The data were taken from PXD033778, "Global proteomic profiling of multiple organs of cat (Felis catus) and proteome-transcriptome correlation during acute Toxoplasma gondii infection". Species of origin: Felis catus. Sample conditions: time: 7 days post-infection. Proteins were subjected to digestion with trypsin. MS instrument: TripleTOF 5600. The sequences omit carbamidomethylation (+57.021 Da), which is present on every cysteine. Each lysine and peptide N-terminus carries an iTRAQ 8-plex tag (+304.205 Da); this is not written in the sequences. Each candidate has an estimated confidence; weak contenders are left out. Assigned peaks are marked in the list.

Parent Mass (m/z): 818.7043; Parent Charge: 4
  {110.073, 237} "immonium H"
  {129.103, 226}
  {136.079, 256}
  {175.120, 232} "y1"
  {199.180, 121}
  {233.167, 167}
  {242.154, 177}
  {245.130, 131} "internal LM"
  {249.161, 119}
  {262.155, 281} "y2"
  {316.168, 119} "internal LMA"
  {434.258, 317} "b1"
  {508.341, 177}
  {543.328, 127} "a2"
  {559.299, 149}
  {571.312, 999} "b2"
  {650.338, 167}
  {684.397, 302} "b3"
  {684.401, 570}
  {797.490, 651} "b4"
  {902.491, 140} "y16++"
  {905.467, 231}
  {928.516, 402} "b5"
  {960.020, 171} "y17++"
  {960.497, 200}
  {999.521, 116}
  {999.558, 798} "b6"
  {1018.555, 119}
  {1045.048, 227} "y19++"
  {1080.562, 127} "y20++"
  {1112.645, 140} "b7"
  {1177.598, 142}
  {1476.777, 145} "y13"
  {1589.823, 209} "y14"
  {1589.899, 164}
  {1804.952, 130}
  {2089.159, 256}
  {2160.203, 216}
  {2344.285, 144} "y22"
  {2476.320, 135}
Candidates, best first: {"EHLLMALAGIDTLLIQASFSQRPAESR": 0.99}
Formula: C137[13C]7H239N40[15N]O43S
Calculated monoisotopic mass: 3270.7701 Da
Matched intensity: 61%
Backbone bonds with an ion: 14 of 26
Protein: Heparan sulfate proteoglycan 2 (HSPG2, A0ABI8AJX6)